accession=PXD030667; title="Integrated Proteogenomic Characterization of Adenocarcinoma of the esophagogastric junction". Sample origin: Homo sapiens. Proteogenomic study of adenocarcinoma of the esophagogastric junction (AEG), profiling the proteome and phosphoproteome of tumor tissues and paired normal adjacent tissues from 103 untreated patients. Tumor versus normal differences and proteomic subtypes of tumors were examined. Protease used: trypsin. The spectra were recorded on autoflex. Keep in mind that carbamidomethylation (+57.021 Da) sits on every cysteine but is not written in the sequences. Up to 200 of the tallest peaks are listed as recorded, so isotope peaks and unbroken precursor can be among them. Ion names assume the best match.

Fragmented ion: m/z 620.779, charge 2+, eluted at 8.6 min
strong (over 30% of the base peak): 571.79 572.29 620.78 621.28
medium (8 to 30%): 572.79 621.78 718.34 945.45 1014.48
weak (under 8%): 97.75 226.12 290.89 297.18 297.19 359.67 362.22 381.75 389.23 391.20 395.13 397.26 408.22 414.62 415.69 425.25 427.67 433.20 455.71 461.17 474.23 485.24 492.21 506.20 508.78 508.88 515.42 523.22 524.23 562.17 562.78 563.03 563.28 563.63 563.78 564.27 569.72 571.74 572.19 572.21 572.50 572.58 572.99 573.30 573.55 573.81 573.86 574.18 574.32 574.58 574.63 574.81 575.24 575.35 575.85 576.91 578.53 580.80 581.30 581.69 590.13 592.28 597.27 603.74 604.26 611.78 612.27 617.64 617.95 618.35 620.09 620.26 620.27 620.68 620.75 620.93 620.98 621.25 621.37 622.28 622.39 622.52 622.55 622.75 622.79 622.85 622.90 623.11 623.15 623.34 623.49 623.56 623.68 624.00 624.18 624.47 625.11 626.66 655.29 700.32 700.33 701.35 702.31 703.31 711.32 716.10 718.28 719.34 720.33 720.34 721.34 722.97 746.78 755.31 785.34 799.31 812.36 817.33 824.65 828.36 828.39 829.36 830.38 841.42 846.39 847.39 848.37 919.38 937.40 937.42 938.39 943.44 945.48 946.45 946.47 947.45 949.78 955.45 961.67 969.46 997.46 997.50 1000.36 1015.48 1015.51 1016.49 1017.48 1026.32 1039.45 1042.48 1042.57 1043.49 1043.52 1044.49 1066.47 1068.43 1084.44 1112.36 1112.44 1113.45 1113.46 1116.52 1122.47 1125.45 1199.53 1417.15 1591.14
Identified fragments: 620.78 precursor++; 571.79 precursor-H3PO4++; 572.29 precursor-H3PO4++ isotope; 572.79 precursor-H3PO4++ 2nd isotope; 718.34 y6; 1014.48 y9-H3PO4; 945.45 y8; 1015.48 y9-H3PO4 isotope; 719.34 y6 isotope; 425.25 b4-H3PO4; 846.39 y7; 612.27 precursor-NH3++; 359.67 y6++; 573.30 precursor-H3PO4++ 3rd isotope; 1112.44 y9; 847.39 y7 isotope; 395.13 int S[+79.9663]VQ; 297.19 b3-H3PO4; 623.34 b6-H3PO4; 946.45 y8 isotope; 828.39 y7-H2O; 611.78 precursor-H2O++; 700.33 y6-H2O; 433.20 y3; 721.34 b6; 720.34 y6 2nd isotope; 604.26 y5-NH3; 937.40 b8; 523.22 b4; 938.39 b8 isotope; 226.12 int QP; 947.45 y8 2nd isotope; 506.20 b4-NH3; 1017.48 y9-H3PO4 3rd isotope; 1016.49 y9-H3PO4 2nd isotope; 919.38 b8-H2O; 524.23 b4 isotope; 1113.45 y9 isotope
Candidates, best first:
  KS[+79.9663]VQPTSEER (99%)
Mods: phosphorylation on S2; Molecular formula: C47H82N15O22P; Explained intensity: 68%; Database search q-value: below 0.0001; Protein: Septin-9 (SEPTIN9, Q9UHD8); Position in protein: 326-335; Protein's organism: Homo sapiens; Measured neutral mass: 1239.543 Da; Stretches of unproven order: P5-T6, E9-R10